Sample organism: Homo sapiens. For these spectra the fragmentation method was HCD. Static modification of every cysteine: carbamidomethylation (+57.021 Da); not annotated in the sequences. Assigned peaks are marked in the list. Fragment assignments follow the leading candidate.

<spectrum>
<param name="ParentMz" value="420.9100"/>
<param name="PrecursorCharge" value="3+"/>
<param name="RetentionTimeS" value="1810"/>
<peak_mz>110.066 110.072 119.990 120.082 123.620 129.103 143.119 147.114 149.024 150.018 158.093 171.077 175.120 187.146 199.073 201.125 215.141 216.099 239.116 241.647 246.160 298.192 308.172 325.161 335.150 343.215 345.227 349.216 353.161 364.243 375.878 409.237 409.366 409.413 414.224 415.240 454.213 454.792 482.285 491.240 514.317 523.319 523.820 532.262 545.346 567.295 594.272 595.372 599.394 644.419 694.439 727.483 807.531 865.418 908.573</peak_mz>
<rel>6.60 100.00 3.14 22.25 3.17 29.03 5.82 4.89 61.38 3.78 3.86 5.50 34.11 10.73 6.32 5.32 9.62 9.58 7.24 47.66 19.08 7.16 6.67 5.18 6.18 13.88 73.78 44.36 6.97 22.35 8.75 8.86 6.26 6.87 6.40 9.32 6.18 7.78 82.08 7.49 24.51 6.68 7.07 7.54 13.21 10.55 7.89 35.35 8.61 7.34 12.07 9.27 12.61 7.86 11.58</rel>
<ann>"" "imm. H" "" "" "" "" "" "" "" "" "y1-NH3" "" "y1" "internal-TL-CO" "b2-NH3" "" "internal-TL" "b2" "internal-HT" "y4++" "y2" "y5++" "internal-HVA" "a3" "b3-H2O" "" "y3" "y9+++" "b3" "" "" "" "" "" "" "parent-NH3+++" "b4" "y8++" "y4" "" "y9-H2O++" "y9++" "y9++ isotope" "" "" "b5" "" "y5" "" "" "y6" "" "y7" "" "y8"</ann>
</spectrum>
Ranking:
1. TNHTLVLHVAR 90%
Modified residues: none
Calculated mass: 1259.7099 Da
Precursor error: -1.3 ppm
Bonds covered: 9 of 10
Species: Homo sapiens
Precursor neutral mass: 1259.708 Da
Stretches of unproven order: T1-N2